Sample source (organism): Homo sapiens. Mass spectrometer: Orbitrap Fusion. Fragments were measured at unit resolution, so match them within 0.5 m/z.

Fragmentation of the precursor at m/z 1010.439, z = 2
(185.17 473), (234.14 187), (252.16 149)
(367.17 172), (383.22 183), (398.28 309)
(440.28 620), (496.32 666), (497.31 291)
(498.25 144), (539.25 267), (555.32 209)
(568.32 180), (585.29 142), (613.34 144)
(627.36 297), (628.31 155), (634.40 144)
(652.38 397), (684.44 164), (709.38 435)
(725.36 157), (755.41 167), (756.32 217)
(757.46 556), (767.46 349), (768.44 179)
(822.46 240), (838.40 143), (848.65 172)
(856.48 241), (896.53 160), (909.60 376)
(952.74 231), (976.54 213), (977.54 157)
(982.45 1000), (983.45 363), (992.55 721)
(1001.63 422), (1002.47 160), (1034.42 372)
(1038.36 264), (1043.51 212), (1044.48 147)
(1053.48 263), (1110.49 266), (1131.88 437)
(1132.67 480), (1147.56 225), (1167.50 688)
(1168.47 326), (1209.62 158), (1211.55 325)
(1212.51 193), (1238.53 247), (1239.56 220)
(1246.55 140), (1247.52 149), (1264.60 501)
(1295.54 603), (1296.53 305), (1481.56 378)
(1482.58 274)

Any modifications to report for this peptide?
Yep: a heavy SILAC label on K2 and a heavy SILAC label on R20.

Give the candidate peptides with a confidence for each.
DK(+8)DGDGEGAGGAPEEMPVDR(+10)
Posterior probability: 99%
Could also be: none

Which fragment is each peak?
185.17	y1
496.32	y4
627.36	y5
756.32	y6
982.45	y8
1053.48	y9
1110.49	y10
1167.50	y11
1238.53	y12
1295.54	y13
1481.56	y15
252.16	b2
367.17	b3
539.25	b5
725.36	b7
1038.36	b12
1264.60	b14
234.14	b2-H2O
1246.55	b14-H2O
1247.52	b14-NH3
568.32	a6 or b13^2
1001.63	precursor-H2O^2
497.31	y4 iso1
628.31	y5 iso1
983.45	y8 iso1
1168.47	y11 iso1
1239.56	y12 iso1
1296.53	y13 iso1
1482.58	y15 iso1